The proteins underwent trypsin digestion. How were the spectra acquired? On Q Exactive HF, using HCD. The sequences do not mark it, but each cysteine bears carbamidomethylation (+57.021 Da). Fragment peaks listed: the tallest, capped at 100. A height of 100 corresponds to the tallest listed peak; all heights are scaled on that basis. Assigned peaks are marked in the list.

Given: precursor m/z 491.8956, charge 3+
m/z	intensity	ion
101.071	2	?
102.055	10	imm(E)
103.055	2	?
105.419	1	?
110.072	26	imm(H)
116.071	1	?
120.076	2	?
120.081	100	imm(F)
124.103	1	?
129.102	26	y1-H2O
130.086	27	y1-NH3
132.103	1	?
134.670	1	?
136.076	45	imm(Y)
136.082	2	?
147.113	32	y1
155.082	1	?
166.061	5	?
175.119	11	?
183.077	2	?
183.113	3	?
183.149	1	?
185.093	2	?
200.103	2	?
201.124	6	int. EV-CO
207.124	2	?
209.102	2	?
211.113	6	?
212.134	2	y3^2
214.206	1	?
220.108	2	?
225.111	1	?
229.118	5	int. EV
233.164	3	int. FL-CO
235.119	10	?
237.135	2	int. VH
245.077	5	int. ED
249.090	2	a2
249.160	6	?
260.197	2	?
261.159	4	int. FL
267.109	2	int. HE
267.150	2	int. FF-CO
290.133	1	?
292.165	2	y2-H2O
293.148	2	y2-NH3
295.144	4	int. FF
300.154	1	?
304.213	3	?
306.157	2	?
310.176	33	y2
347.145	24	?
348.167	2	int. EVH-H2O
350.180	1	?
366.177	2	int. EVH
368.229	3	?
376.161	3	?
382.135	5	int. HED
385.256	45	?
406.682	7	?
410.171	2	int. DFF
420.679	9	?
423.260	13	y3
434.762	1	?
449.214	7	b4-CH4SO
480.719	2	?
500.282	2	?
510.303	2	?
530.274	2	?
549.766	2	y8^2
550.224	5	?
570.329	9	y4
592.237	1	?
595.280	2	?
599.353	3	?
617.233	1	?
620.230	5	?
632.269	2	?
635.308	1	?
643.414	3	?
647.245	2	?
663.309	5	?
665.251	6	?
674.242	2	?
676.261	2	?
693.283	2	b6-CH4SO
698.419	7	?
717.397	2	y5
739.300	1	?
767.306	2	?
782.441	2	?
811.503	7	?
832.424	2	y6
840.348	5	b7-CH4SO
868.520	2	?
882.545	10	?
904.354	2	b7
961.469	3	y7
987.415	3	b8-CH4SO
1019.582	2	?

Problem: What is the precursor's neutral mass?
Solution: Subtract 1.00728 from the m/z and multiply the result by 3: 1472.665 Da.

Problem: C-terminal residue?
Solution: K (lysine).

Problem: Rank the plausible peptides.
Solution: M[+15.9949]EVHEDFFLYK, probability 0.99

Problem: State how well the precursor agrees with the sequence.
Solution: The calculated m/z equals 491.8955; accordingly, the error equals +0.2 ppm.

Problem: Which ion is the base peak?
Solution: m/z 120.081 is identified as imm(F), representing the immonium ion of phenylalanine.